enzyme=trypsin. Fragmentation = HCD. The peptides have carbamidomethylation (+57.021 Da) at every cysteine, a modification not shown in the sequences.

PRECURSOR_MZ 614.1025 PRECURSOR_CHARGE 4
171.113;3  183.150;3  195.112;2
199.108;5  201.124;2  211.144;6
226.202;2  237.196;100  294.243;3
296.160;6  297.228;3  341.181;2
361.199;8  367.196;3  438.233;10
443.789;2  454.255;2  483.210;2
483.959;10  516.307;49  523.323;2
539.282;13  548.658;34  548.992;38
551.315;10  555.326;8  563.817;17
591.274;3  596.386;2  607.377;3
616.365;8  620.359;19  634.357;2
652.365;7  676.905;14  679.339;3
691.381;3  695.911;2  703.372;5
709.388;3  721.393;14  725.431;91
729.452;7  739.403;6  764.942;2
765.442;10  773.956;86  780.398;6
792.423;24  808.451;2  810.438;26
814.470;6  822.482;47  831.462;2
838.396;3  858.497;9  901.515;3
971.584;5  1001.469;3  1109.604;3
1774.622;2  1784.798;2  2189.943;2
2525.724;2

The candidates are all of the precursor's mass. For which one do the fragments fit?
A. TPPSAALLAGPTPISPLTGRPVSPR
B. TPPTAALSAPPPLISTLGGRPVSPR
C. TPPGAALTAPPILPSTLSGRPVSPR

Choice B (TPPTAALSAPPPLISTLGGRPVSPR). b and y ion matches: 4 for A, 17 for B and 4 for C.

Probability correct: 98%
Fragment matches: 171.113 a2+; 183.150 int. PL-CO; 195.112 int. PP; 199.108 b2+; 201.124 int. LS; 211.144 int. PL; 296.160 b3+; 341.181 int. PTAA; 367.196 int. PPTA; 438.233 int. PPTAA; 483.959 y14+++; 516.307 y15+++; 539.282 b6+; 548.658 y16+++; 548.992 y16+++ M+1; 551.315 int. PPTAAL; 555.326 y5+; 563.817 y11++; 620.359 y12++; 634.357 b7-H2O+; 652.365 b7+; 676.905 y13++; 721.393 b8-H2O+; 725.431 y14++; 739.403 b8+; 765.442 y15-NH3++; 773.956 y15++; 792.423 b9-H2O+; 808.451 y8-NH3+; 810.438 b9+; 822.482 y16++; 901.515 y18++; 1109.604 y11-NH3+